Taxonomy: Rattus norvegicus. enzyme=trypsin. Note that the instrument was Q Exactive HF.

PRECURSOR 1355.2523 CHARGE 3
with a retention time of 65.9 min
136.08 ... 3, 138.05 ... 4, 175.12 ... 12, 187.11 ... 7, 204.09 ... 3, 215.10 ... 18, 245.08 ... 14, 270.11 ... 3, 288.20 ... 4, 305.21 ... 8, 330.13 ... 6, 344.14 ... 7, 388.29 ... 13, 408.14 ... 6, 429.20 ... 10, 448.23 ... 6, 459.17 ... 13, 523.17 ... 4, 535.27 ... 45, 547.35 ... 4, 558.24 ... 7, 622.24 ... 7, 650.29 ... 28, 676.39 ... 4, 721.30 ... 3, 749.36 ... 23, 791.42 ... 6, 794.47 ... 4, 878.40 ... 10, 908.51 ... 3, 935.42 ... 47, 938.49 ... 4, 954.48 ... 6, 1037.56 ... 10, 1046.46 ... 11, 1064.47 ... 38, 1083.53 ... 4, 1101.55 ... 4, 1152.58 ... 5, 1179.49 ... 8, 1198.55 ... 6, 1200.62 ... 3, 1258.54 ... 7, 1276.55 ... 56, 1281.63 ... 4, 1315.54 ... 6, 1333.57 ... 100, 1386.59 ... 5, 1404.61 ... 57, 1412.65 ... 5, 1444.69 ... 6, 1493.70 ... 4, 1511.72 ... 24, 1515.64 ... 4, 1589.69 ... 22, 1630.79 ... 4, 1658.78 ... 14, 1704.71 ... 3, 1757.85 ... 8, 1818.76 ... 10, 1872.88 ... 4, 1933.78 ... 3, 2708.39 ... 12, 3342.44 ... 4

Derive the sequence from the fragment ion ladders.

The neutral mass calculated from the precursor m/z 1355.2523 and charge 3+ is 4062.735 Da.

y ladder (C-terminus first), start = water + proton (19.018):
y1 175.12: +156.10 = R
y2 288.20: +113.08 = L/I
y3 448.23: +160.03 = C(+57.02)
y4 535.27: +87.04 = S
y5 650.29: +115.02 = D
y6 749.36: +99.07 = V
y7 878.40: +129.04 = E
y8 935.42: +57.02 = G
y9 1064.47: +129.05 = E
y10 1179.49: +115.02 = D
y11 1276.55: +97.06 = P
y12 1333.57: +57.02 = G
y13 1404.61: +71.04 = A
y15 1589.69: +185.08 = a gap that fits A + N, or G + Q (order open)
y16 1704.71: +115.02 = D
y 1818.76: +114.05 = perhaps N, or G + G
y 1933.78: +115.02 = D
How far from the last y ion to MH+? 2129.96 = a gap that this step does not resolve

b ions in order from the N-terminus, measured from a proton (1.007):
b2 215.10: +214.09 = a gap that fits D + V (order open)
b4 429.20: +214.10 = a gap that fits D + V (order open)
b5 558.24: +129.04 = E
b6 721.30: +163.06 = Y
b 1511.72: +790.42 = a gap that this step does not resolve
b 1658.78: +147.06 = F
b 1757.85: +99.07 = V
b 1872.88: +115.03 = D

Given the precursor mass, the b ion at 1872.88 and the y ion at 1933.78 break bonds that are 258.09 apart: perhaps E + E

The steps fix [gap 214.09][gap 214.10]EY[gap 790.42]FVD[gap 258.09]D[gap 114.05]D[gap 185.08]AGPDEGEVDSC[Carbamidomethyl]LR, where a mass stands for residues that they leave open. Mass does not tell L from I, so L stands for either.

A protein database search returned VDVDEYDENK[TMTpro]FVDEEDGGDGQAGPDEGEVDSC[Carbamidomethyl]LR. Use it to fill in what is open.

VD accounts for the 214.09 gap (calc. 214.095).
VD accounts for the 214.10 gap (calc. 214.095).
DENK[TMTpro] accounts for the 790.42 gap (calc. 790.415).
EE accounts for the 258.09 gap (calc. 258.085).
GG accounts for the 114.05 gap (calc. 114.043).
GQ accounts for the 185.08 gap (calc. 185.080).
Total: 4062.736 Da calculated, 4062.735 Da from the precursor.

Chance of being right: 0.98
Assignments: {"136.08": "immonium Y", "175.12": "y1", "187.11": "a2", "215.10": "b2", "245.08": "internal-DE", "270.11": "internal-GPD", "288.20": "y2", "305.21": "intact tag", "330.13": "internal-DVD", "344.14": "internal-VDE", "408.14": "internal-DEY", "429.20": "b4", "448.23": "y3", "459.17": "internal-DVDE", "523.17": "internal-DEYD", "535.27": "y4", "547.35": "internal-NK[TMTpro]", "558.24": "b5", "650.29": "y5", "676.39": "internal-ENK[TMTpro]", "721.30": "b6", "749.36": "y6", "791.42": "internal-DENK[TMTpro]", "794.47": "internal-K[TMTpro]FVD", "878.40": "y7", "935.42": "y8", "1046.46": "y9-H2O", "1064.47": "y9", "1179.49": "y10", "1258.54": "y11-H2O", "1276.55": "y11", "1333.57": "y12", "1386.59": "y13-H2O", "1404.61": "y13", "1493.70": "b10-H2O", "1511.72": "b10", "1515.64": "y14-NH3", "1589.69": "y15", "1630.79": "a11", "1658.78": "b11", "1704.71": "y16", "1757.85": "b12", "1818.76": "y18", "1872.88": "b13", "1933.78": "y19"}